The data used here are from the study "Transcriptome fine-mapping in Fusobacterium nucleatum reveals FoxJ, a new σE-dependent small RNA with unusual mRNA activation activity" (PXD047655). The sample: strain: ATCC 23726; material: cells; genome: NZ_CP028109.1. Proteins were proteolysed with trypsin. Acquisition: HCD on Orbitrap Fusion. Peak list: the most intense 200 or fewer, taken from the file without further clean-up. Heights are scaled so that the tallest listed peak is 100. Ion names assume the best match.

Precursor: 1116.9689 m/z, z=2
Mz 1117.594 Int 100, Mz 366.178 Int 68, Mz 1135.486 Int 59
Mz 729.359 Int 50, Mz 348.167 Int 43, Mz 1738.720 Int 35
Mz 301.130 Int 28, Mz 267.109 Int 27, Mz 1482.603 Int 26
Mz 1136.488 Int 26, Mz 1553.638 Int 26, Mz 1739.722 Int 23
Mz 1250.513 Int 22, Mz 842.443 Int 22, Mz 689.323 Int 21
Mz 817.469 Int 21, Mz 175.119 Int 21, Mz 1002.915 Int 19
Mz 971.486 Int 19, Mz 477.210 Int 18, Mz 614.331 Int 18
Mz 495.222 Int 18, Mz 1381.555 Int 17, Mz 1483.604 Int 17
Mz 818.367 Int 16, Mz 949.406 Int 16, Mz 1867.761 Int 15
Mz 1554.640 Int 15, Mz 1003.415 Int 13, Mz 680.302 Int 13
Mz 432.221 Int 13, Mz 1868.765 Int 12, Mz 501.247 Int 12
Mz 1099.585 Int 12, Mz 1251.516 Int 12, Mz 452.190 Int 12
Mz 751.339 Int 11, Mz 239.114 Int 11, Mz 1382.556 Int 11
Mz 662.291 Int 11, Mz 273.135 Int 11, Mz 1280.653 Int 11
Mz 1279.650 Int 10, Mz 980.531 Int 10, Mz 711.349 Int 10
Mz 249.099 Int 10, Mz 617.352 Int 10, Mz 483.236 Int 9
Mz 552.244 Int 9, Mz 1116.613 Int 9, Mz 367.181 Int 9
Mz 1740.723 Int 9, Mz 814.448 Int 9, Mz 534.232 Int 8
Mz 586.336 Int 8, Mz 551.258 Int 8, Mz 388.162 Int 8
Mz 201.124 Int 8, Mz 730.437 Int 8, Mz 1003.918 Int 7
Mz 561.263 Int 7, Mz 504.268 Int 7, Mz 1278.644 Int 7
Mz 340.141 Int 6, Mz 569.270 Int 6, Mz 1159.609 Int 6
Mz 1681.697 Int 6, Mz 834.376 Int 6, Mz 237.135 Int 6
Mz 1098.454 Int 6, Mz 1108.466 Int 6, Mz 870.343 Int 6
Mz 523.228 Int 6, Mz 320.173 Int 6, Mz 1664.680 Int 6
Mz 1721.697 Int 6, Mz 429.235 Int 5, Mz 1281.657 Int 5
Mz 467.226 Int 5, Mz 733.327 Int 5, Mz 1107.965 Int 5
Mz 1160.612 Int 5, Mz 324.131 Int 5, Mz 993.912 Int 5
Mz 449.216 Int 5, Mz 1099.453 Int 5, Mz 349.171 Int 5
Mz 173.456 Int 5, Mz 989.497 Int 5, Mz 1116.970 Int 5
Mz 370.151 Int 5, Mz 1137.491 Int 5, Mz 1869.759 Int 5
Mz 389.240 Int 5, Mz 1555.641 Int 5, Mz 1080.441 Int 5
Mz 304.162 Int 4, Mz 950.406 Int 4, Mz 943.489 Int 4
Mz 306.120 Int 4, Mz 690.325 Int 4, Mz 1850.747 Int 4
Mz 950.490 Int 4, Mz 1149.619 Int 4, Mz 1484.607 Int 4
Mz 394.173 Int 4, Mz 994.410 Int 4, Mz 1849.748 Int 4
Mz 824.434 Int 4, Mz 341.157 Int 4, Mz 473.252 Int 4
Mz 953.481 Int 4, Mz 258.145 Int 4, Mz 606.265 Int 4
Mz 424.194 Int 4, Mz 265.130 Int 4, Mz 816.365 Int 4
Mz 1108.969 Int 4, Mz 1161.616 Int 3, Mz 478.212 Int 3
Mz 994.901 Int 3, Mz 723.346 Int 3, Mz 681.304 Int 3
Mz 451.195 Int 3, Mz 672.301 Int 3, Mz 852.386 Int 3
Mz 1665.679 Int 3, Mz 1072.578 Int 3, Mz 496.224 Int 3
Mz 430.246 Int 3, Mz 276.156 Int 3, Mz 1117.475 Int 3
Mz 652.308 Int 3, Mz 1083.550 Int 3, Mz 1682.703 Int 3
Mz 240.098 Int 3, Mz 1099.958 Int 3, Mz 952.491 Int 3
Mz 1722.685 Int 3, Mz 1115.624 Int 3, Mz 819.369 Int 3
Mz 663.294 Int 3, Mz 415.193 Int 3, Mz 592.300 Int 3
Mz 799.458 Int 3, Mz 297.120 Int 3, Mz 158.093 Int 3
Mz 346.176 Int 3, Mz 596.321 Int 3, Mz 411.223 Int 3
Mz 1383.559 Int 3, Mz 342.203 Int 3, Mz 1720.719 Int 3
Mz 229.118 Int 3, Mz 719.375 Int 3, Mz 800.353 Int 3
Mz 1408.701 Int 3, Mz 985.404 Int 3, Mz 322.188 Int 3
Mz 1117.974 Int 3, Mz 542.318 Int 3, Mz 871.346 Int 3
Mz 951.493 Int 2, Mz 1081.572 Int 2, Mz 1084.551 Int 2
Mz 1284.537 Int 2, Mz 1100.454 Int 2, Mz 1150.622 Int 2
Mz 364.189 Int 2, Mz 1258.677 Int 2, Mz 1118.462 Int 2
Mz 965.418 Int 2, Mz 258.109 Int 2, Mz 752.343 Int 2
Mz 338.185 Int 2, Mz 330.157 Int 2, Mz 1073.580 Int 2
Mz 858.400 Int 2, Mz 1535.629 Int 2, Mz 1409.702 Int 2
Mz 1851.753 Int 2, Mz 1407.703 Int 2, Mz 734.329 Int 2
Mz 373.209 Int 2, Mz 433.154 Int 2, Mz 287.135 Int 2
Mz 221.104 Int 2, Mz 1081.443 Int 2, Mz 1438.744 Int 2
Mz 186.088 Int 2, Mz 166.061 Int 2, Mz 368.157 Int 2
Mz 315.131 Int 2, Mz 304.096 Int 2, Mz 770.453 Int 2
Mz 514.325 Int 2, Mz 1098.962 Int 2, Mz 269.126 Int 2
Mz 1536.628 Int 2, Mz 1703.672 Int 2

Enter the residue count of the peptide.
The peptide has 18 residues.

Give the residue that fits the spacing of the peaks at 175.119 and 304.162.
Subtraction gives 129.043, which matches the residue mass of glutamate (E) (129.043).

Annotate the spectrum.
- 175.119: y1 +R
- 304.162: y2 +E
- 432.221: y3 +Q
- 561.263: y4 +E
- 689.323: y5 +Q
- 818.367: y6 +E
- 949.406: y7 +M
- 1135.486: y8 +W
- 1250.513: y9 +D
- 1381.555: y10 +M
- 1482.603: y11 +T
- 1553.638: y12 +A
- 1681.697: y13 +Q
- 1738.720: y14 +G
- 1867.761: y15 +E
- 1002.915: y16^2 +H
- 229.118: b2 +EV
- 366.178: b3 +H
- 495.222: b4 +E
- 552.244: b5 +G
- 680.302: b6 +Q
- 751.339: b7 +A
- 852.386: b8 +T
- 1098.454: b10 +MD
- 1284.537: b11 +W
- 158.093: y1-NH3
- 287.135: y2-NH3
- 415.193: y3-NH3
- 672.301: y5-NH3
- 800.353: y6-H2O
- 1535.629: y12-H2O
- 1664.680: y13-NH3
- 1720.719: y14-H2O
- 1721.697: y14-NH3
- 1849.748: y15-H2O
- 993.912: y16-H2O^2
- 348.167: b3-H2O
- 477.210: b4-H2O
- 534.232: b5-H2O
- 662.291: b6-H2O
- 733.327: b7-H2O
- 834.376: b8-H2O
- 965.418: b9-H2O
- 1080.441: b10-H2O
- 201.124: a2
- 338.185: a3
- 467.226: a4
- 652.308: a6
- 723.346: a7
- 1107.965: p-H2O^2
- 1116.970: p^2
- 186.088: int GQ
- 237.135: int VH
- 239.114: int HE-CO
- 240.098: int EQ-H2O
- 249.099: int HE-H2O
- 258.109: int EQ
- 267.109: int HE
- 297.120: int EGQ-H2O
- 306.120: int HEG-H2O
- 315.131: int EGQ
- 324.131: int HEG
- 433.154: int MDW
- 452.190: int HEGQ
- 349.171: b3-H2O iso1
- 367.181: b3 iso1
- 478.212: b4-H2O iso1
- 496.224: b4 iso1
- 663.294: b6-H2O iso1
- 681.304: b6 iso1
- 690.325: y5 iso1
- 734.329: b7-H2O iso1
- 752.343: b7 iso1
- 819.369: y6 iso1
- 950.406: y7 iso1
- 994.410: y16-H2O^2 iso1
- 1003.415: y16^2 iso1
- 1003.918: y16^2 iso2
- 1081.443: b10-H2O iso1
- 1099.453: b10 iso1
- 1100.454: b10 iso2
- 1108.466: p-H2O^2 iso1
- 1108.969: p-H2O^2 iso2
- 1117.475: p^2 iso1
- 1117.974: p^2 iso2
- 1136.488: y8 iso1
- 1137.491: y8 iso2
- 1251.516: y9 iso1
- 1382.556: y10 iso1
- 1383.559: y10 iso2
- 1483.604: y11 iso1
- 1484.607: y11 iso2
- 1536.628: y12-H2O iso1
- 1554.640: y12 iso1
- 1555.641: y12 iso2
- 1665.679: y13-NH3 iso1
- 1682.703: y13 iso1
- 1739.722: y14 iso1
- 1740.723: y14 iso2
- 1850.747: y15-H2O iso1
- 1851.753: y15-H2O iso2
- 1868.765: y15 iso1
- 1869.759: y15 iso2

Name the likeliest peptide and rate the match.
EVHEGQATMDWMEQEQER
Confidence: 99%